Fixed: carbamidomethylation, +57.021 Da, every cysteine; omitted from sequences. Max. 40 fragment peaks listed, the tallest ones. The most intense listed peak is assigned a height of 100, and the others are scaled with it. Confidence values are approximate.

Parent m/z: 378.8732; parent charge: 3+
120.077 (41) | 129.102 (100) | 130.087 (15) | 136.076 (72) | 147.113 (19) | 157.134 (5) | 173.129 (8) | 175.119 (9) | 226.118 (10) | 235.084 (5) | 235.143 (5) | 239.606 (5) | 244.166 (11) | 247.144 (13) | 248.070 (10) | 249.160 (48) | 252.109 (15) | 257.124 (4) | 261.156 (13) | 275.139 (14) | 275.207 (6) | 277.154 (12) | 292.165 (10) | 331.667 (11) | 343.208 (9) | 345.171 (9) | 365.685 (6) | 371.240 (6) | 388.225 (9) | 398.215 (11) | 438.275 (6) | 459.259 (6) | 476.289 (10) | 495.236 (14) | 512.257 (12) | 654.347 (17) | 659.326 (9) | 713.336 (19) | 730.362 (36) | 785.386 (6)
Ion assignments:
147.113 y1
261.156 y2
398.215 y3
512.257 y4
659.326 y5
730.362 y6
365.685 y6++
292.165 b2
476.289 b4
129.102 y1-H2O
130.087 y1-NH3
495.236 y4-NH3
713.336 y6-NH3
275.139 b2-NH3
388.225 b3-NH3
459.259 b4-NH3
249.160 internal YI-CO
252.109 internal NH
277.154 internal YI
136.076 imm Y
ID: KYIAFNHNK (prob. 99%)
Elemental formula: C53H79N15O13 | Theoretical neutral mass: 1133.5982 Da | Mass error: -0.4 ppm | Share of listed intensity explained: 70% | Cleavages seen: 7 of 8 | Source protein: Uncharacterized protein (PF3D7_0822900, Q8IB63) | Protein positions: 909-917 | Taxon: Plasmodium falciparum | Neutral mass: 1133.598 Da

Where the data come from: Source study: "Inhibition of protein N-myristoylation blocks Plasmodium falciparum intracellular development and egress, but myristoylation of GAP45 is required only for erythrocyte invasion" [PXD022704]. Sample organism: Plasmodium falciparum 3D7. The study tests how inhibiting N-myristoyltransferase with IMP-1002 during schizogony affects protein myristoylation in synchronized blood-stage Plasmodium falciparum. Parasites were metabolically labelled with the myristic acid analogue YnMyr for 11 hours (34 to 45 hours post-invasion) in the presence of IMP-1002 or DMSO. Labelled proteins were click-tagged, enriched on neutravidin and quantified label-free, with 3 biological replicates each injected 3 times. Digested with trypsin. Recorded on Q Exactive.